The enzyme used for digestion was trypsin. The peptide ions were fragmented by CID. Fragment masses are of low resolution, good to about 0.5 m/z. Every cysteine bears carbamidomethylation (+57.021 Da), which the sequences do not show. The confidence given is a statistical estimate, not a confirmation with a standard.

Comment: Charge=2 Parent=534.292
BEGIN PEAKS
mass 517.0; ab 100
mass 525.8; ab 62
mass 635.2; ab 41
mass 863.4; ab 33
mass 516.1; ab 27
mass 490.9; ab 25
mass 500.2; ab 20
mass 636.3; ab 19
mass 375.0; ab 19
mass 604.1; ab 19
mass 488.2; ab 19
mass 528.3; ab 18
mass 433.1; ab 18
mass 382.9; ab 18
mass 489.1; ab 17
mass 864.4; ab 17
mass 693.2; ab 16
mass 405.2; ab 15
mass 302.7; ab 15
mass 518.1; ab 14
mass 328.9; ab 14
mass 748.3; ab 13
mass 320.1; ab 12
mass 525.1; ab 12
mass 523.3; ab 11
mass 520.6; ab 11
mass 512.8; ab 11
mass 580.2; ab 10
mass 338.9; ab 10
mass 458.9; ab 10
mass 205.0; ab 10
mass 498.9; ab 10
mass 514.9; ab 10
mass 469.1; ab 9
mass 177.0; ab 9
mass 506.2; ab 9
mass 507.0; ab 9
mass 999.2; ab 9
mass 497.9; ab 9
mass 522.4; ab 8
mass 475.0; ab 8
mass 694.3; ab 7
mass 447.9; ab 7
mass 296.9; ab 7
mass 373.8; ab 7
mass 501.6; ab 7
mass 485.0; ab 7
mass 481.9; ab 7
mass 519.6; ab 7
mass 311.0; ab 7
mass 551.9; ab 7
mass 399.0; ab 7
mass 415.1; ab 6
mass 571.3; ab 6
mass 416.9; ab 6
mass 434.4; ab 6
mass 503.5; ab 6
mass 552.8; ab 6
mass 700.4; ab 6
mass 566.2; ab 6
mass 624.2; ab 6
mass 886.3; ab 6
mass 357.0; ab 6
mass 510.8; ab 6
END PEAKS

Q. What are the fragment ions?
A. a2 (177.0) | b2 (205.0) | b3 (320.1) | y3-H2O (357.0) | y3 (375.0) | b4-H2O (415.1) | b4 (433.1) | y4 (488.2) | prec-H2O++ (525.1) | b5 (580.2) | y5 (635.2) | y5 isotope (636.3) | b6 (693.2) | b6 isotope (694.3) | y6 (748.3) | y7 (863.4) | y7 isotope (864.4)

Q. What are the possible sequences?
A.
  GFDIFLDLK | 99%

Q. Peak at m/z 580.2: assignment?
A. At m/z 580.2: b5, corresponding to the first 5 residues (GFDIF), charge 1+.

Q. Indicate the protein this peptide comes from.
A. Orotidine 5'-phosphate decarboxylase (pyrF, P58640), residues 65 to 73.

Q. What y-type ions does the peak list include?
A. y3, y4, y5, y6 and y7.